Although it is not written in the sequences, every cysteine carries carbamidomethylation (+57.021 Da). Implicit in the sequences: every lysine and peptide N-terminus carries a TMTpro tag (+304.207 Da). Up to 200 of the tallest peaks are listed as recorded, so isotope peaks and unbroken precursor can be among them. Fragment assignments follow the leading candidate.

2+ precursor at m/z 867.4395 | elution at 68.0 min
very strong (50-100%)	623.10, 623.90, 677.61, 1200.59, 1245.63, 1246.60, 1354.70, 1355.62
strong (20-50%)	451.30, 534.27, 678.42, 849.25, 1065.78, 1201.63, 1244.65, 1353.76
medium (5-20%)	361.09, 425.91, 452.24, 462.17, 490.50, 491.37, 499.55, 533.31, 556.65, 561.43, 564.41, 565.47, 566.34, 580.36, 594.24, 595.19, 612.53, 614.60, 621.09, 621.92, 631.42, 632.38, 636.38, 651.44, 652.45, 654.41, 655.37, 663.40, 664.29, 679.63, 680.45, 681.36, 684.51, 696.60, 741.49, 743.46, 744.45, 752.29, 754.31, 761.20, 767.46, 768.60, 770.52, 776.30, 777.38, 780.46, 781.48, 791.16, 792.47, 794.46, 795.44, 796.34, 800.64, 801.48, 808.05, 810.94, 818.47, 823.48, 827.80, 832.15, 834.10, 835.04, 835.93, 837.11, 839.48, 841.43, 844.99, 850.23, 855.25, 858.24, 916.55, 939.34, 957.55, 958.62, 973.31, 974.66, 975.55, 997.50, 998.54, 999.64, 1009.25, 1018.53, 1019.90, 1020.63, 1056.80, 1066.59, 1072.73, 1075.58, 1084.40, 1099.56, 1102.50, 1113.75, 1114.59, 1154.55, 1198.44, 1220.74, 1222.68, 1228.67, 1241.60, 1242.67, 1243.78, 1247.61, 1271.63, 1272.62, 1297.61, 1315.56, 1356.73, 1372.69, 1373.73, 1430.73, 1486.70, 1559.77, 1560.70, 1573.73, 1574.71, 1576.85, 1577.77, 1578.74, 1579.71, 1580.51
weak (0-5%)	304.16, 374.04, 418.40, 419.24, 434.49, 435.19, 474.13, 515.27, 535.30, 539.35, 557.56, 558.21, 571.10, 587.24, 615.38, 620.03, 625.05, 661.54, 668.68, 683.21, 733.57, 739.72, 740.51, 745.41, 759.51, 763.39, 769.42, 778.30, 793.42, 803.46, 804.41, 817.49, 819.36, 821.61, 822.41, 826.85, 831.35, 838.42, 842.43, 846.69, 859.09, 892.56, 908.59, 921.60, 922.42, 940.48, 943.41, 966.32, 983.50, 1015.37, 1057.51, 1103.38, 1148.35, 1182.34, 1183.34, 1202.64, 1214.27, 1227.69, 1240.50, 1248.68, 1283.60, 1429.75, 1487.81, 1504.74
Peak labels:
- b1+, 419.24
- y3+, 451.30
- y3+ isotope, 452.24
- b2+, 534.27
- b2+ isotope, 535.30
- y4+, 580.36
- a5+, 763.39
- y6-H2O+, 838.42
- y7+, 943.41
- b8+, 1154.55
- y10+, 1200.59
- y10+ isotope, 1201.63
- b9+, 1283.60
- y11-H2O+, 1297.61
- y11+, 1315.56
- b11+, 1559.77
- b11+ isotope, 1560.70
Peptide: NN[+0.9840]SGLSFEELYR (confidence 0.30)

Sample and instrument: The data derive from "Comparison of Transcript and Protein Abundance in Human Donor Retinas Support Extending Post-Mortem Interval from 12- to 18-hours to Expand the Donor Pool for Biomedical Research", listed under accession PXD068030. The sample under study is from Homo sapiens. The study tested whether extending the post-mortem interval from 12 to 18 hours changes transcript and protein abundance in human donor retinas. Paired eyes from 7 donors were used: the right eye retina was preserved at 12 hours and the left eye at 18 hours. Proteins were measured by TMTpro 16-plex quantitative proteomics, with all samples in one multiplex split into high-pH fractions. Recorded for this sample: material: retina (macular punch inferior to fovea); mixed in multiplex: post-mortem interval 12 h and 18 h, 7 donors; fraction: high pH fraction 21% acetonitrile. Proteins were proteolysed with trypsin. Tandem mass spectra were obtained on Orbitrap Eclipse by means of CID fragmentation. MS2 resolution: low (0.5 m/z tolerance).